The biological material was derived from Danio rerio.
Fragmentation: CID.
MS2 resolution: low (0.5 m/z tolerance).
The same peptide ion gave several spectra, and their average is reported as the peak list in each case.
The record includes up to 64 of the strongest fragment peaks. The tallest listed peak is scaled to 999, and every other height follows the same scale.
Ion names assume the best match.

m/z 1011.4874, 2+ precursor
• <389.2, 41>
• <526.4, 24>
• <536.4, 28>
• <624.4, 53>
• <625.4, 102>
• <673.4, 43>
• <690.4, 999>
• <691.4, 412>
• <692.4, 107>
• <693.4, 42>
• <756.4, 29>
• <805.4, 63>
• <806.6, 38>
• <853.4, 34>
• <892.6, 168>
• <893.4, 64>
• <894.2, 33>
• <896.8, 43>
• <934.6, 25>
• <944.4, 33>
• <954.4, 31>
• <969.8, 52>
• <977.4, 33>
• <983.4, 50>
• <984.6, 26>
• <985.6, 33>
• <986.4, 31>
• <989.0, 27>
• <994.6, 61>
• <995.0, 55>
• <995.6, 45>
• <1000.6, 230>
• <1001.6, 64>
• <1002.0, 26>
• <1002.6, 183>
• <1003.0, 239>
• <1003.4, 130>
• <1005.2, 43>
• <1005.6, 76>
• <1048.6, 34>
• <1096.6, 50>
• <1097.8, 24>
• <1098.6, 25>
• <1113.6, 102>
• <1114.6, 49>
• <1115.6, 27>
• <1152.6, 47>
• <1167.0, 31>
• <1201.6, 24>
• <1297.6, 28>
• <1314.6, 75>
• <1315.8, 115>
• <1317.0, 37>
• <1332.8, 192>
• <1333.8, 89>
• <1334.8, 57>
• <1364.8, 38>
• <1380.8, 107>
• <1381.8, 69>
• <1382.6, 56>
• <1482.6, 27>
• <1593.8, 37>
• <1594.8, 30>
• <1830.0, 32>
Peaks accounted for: 389.2 (y3 +VDR); 536.4 (y4 +F); 690.4 (y6 +PG); 805.4 (y7 +D); 892.6 (y8 +S); 1005.6 (y9 +L); 1152.6 (y10 +F); 1380.8 (y12 +NN); 1593.8 (y14 +NV); 756.4 (b7); 1332.8 (b12); 673.4 (y6-NH3); 526.4 (b5-NH3); 624.4 (b6-H2O); 625.4 (b6-NH3); 853.4 (b8-NH3); 1000.6 (b9-NH3); 1113.6 (b10-NH3); 1314.6 (b12-H2O); 1315.8 (b12-NH3); 1830.0 (b17-H2O); 1002.6 (prec-H2O 2+); 691.4 (y6 isotope); 806.6 (y7 isotope); 893.4 (y8 isotope); 1001.6 (b9-NH3 isotope); 1114.6 (b10-NH3 isotope); 1317.0 (b12-NH3 isotope); 1333.8 (b12 isotope); 1381.8 (y12 isotope); 1594.8 (y14 isotope)
First choice: QTAQNVNNFLSDPGFVDR 99%
Modifications: none
Molecular formula: C87H132N26O30
Calculated mass: 2020.9603 Da
Matched intensity: 70%
Stretches of unproven order: Q1-Q4, N5-V6, P13-G14, V16-R18